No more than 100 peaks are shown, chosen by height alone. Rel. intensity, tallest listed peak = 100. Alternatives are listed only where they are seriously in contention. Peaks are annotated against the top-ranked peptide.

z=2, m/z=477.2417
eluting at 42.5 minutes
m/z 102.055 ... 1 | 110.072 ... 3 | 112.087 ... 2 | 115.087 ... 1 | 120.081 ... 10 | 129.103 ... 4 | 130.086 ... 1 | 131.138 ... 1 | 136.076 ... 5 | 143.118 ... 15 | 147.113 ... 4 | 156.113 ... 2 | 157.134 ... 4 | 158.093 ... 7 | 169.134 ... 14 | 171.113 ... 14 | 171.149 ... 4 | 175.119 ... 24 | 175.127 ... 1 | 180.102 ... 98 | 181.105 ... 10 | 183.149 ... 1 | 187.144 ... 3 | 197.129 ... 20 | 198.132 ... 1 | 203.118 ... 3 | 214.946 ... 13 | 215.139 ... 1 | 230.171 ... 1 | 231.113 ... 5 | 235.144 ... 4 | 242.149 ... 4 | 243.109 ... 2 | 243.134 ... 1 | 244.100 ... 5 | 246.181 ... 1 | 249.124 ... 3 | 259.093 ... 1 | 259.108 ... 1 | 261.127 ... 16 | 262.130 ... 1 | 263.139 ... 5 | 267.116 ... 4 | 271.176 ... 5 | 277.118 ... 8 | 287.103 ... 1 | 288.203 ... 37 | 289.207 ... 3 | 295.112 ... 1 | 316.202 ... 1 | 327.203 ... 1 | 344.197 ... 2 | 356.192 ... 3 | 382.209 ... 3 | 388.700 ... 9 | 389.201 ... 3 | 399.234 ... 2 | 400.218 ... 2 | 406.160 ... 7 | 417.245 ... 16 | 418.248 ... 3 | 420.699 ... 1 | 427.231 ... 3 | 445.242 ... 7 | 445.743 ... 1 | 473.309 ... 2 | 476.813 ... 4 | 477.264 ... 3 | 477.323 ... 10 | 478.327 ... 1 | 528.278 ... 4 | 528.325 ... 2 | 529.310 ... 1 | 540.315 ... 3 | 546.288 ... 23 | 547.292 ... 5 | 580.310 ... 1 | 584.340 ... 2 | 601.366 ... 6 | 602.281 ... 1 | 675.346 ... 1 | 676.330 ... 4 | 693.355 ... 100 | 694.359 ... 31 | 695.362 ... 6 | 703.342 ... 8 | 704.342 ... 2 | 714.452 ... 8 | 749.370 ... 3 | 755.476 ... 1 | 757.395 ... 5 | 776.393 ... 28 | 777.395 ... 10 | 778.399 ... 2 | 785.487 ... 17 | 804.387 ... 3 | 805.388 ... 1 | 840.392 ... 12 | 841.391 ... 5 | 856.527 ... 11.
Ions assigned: immonium E = 102.055, immonium R-17 = 112.087, immonium F = 120.081, y1-17 = 158.093, y1 = 175.119, b2-64 = 197.129, b2-64 isotope = 198.132, b2 = 261.127, b2 isotope = 262.130, y2-17 = 271.176, y2 = 288.203, y2 isotope = 289.207, b3-64 = 344.197, y6-64^2 = 388.700, y6-64^2 isotope = 389.201, y3-18 = 399.234, y3-17 = 400.218, int FEE = 406.160, y3 = 417.245, y3 isotope = 418.248, y6^2 = 420.699, parent-64^2 = 445.242, parent-64^2 isotope = 445.743, y4-18 = 528.278, y4 = 546.288, y4 isotope = 547.292, b5-64 = 602.281, y5-18 = 675.346, y5-17 = 676.330, y5 = 693.355, y5 isotope = 694.359, y5 2nd isotope = 695.362, y6-64 = 776.393, y6-64 isotope = 777.395, y6-64 2nd isotope = 778.399, y6 = 840.392, y6 isotope = 841.391
Interpretation: LM(+15.99)FEELR
Confidence: 99%
Chemical formula: C42H68N10O13S | Share of listed intensity explained: 53% | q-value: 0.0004 | Precursor neutral mass: 952.469 Da | Order not fixed by the main ion series: none

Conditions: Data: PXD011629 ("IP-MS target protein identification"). Sample conditions: material: SDS-PAGE gel band of immunoprecipitate; treatment: immunoprecipitation with monoclonal antibody; extract: antibody pull-down, in-gel digest. The digesting enzyme was trypsin. Note that fragmentation was by HCD.